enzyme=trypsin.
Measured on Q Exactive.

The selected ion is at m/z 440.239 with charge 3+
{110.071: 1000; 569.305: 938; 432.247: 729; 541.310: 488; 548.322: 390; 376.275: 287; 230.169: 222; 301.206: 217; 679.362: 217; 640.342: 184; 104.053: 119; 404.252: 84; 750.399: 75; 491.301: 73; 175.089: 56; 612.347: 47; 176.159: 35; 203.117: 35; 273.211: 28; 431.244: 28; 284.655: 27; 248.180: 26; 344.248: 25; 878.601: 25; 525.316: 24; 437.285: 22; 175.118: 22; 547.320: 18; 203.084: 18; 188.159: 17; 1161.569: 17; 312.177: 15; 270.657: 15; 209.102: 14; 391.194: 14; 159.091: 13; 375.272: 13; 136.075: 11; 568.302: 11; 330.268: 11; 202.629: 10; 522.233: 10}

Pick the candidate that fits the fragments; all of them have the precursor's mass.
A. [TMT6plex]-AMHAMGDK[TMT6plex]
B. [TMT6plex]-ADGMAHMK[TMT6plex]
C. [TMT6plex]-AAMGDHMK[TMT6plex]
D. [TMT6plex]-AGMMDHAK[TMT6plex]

Final answer: A, [TMT6plex]-AMHAMGDK[TMT6plex].

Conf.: secure, 99%
Peak assignments:
imm. M 104.05
imm. H 110.07
AM-CO internal 175.09
AM internal 203.08
HA internal 209.10
cleaved tag 230.17
a1 273.21
b1 301.21
y1 376.28
a2 404.25
b2 432.25
y2 491.30
a3 541.31
y3 548.32
b3 569.31
a4 612.35
b4 640.34
y4 679.36
y5 750.40